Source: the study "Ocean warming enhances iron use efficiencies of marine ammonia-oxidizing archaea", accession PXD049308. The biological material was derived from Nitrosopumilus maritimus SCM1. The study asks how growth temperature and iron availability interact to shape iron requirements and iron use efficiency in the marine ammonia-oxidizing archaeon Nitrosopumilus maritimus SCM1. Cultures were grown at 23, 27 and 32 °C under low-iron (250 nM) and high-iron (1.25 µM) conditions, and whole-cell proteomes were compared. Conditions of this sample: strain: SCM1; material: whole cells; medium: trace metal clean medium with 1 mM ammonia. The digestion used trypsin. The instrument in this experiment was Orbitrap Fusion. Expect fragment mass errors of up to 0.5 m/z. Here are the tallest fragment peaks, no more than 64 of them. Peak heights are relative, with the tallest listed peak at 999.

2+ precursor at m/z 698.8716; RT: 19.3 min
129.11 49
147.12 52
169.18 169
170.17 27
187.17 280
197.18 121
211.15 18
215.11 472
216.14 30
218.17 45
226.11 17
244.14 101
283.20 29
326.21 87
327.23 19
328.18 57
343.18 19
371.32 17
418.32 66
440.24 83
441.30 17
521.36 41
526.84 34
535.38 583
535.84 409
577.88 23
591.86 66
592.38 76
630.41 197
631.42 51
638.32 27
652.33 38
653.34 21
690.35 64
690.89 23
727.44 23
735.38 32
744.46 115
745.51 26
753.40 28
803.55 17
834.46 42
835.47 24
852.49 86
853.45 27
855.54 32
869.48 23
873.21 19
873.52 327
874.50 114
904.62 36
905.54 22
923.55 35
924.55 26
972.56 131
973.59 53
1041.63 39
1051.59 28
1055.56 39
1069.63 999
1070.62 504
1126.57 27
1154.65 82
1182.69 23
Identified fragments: 147.12 (y1 +K) | 218.17 (y2 +A) | 418.32 (y4 +TV) | 630.41 (y6 +PD) | 744.46 (y7 +N) | 873.52 (y8 +E) | 972.56 (y9 +V) | 1069.63 (y10 +P) | 535.38 (y10²⁺) | 1182.69 (y11 +I) | 591.86 (y11²⁺) | 215.11 (b2 +DV) | 328.18 (b3 +I) | 129.11 (y1-H2O) | 727.44 (y7-NH3) | 855.54 (y8-H2O) | 1051.59 (y10-H2O) | 197.18 (b2-H2O) | 187.17 (a2) | 631.42 (y6 iso1) | 745.51 (y7 iso1) | 874.50 (y8 iso1) | 973.59 (y9 iso1) | 1070.62 (y10 iso1)
Proposed peptides:
1. DVIPVENPDTVAK: 0.99
PTMs: none
Error: +2.9 ppm
Backbone bonds with an ion: 9 of 12
Protein: Threonine synthase (Nmar_1549, A9A4Z1)
Taxon: Nitrosopumilus maritimus
Order not fixed by the main ion series: D1-V2, P8-D9, T10-V11